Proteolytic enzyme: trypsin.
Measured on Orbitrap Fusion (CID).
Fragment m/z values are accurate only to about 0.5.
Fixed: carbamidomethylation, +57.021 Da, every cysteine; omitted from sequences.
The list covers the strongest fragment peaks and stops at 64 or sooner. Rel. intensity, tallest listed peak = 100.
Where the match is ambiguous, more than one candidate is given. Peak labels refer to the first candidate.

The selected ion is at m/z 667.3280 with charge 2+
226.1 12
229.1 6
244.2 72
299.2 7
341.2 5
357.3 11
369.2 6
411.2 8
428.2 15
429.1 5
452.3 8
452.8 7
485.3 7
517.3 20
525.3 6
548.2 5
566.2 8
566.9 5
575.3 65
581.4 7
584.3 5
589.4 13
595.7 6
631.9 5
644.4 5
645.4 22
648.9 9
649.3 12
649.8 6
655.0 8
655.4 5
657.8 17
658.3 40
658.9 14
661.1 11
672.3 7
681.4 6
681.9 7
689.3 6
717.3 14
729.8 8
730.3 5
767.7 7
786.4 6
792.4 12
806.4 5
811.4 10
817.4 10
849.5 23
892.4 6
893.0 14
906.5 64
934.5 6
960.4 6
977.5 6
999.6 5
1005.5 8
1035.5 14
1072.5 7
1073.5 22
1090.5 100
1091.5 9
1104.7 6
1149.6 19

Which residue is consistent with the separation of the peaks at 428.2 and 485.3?
The observed gap, 57.1, agrees with the residue mass of glycine (G), 57.0.

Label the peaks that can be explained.
226.1 is y2-18, 244.2 is y2, 299.2 is b3, 357.3 is y3, 411.2 is b4-17, 428.2 is b4, 429.1 is b4 13C, 485.3 is b5, 517.3 is y4, 525.3 is b6-17, 566.2 is y10-18(2+), 575.3 is y10(2+), 631.9 is y11(2+), 645.4 is y5, 658.3 is parent-18(2+), 672.3 is b7-17, 689.3 is b7, 792.4 is y6, 817.4 is b8, 849.5 is y7, 906.5 is y8, 960.4 is b9-17, 977.5 is b9, 1035.5 is y9, 1072.5 is b10-18, 1073.5 is b10-17, 1090.5 is b10, 1091.5 is b10 13C, 1149.6 is y10

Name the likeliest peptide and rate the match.
AINEGGFQCIPK - 0.99